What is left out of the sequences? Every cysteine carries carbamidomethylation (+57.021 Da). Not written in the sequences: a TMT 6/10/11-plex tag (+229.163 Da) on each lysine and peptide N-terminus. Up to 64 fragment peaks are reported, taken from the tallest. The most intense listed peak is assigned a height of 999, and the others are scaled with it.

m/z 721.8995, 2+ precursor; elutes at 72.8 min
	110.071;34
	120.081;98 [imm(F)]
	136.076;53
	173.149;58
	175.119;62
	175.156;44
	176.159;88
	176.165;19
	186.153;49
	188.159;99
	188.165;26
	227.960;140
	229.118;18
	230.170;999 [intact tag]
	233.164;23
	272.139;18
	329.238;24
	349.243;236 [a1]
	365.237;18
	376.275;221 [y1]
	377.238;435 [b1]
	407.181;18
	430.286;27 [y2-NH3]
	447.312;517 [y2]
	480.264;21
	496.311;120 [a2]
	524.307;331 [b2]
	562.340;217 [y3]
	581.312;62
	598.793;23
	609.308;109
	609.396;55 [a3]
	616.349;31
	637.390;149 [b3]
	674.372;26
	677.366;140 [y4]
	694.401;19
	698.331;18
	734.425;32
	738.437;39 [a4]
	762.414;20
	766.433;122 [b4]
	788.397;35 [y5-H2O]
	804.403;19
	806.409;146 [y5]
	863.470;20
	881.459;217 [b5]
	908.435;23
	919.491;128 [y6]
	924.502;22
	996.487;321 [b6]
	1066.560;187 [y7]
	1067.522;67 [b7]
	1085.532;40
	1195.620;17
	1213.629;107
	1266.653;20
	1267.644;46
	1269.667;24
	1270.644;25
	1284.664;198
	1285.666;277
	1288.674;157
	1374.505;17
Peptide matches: {"FFLEDDAK": "99%"}
Modified residues: only the fixed ones
Calculated mass: 1441.7859 Da
Explained intensity: 69%
Bond coverage: 7 of 7
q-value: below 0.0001
Neutral mass: 1441.784 Da
Residues whose order the peaks leave open: none

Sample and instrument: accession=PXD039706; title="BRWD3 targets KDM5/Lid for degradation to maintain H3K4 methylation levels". Material from Drosophila melanogaster was analysed. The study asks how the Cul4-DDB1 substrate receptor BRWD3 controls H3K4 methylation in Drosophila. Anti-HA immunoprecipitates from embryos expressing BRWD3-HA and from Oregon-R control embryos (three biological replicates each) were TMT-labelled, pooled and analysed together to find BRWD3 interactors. Conditions of this sample: material: embryos; time: 18-24 h after egg laying; extract: anti-HA immunoprecipitation; mixed conditions: BRWD3-HA IP and Oregon-R control IP, 3 replicates each. The proteins were cleaved with trypsin. Which instrument and fragmentation? Orbitrap Fusion and HCD.